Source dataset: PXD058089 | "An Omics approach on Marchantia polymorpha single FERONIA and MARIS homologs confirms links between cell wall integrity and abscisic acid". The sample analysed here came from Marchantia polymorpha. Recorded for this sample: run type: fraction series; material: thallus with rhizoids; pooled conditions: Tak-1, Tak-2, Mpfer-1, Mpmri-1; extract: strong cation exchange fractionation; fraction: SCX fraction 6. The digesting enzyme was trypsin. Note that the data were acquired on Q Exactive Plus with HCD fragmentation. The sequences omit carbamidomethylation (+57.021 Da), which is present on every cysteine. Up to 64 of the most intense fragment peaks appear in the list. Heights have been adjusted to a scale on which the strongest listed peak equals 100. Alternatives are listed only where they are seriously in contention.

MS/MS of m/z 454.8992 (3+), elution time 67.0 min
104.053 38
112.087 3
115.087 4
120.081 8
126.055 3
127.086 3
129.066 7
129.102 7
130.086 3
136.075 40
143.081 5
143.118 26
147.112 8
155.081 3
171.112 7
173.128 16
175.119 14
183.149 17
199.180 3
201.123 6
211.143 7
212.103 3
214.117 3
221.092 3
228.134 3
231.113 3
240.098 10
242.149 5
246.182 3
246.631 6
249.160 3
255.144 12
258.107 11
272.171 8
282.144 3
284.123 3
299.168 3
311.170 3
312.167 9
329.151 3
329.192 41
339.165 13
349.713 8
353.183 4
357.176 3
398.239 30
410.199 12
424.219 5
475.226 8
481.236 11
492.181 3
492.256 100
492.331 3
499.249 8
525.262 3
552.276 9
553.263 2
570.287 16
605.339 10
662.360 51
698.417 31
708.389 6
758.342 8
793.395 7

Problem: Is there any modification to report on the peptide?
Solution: No, nothing to report.

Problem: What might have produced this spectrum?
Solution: EQVAAAMGIYGPR
ID confidence: confident

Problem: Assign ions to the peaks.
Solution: 104.053 [imm M]; 112.087 [imm R-NH3]; 115.087 [internal AA-CO]; 127.086 [internal GP-CO]; 136.075 [imm Y]; 143.081 [internal AA]; 143.118 [internal VA-CO]; 155.081 [internal GP]; 171.112 [internal VA]; 175.119 [y1]; 214.117 [internal AAA]; 221.092 [internal YG]; 228.134 [internal QV]; 240.098 [b2-H2O]; 242.149 [internal VAA]; 246.631 [y4 2+]; 255.144 [y2-NH3]; 258.107 [b2]; 272.171 [y2]; 299.168 [internal QVA]; 312.167 [y3-NH3]; 329.192 [y3]; 339.165 [b3-H2O]; 357.176 [b3]; 410.199 [b4-H2O]; 475.226 [y4-NH3]; 481.236 [b5-H2O]; 492.256 [y4]; 499.249 [b5]; 552.276 [b6-H2O]; 553.263 [b6-NH3]; 570.287 [b6]; 605.339 [y5]; 662.360 [y6]; 758.342 [b8]; 793.395 [y7]

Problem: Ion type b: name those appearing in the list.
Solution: b2, b3, b5, b6 and b8.

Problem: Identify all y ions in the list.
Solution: y1, y2, y3, y4, y5, y6 and y7.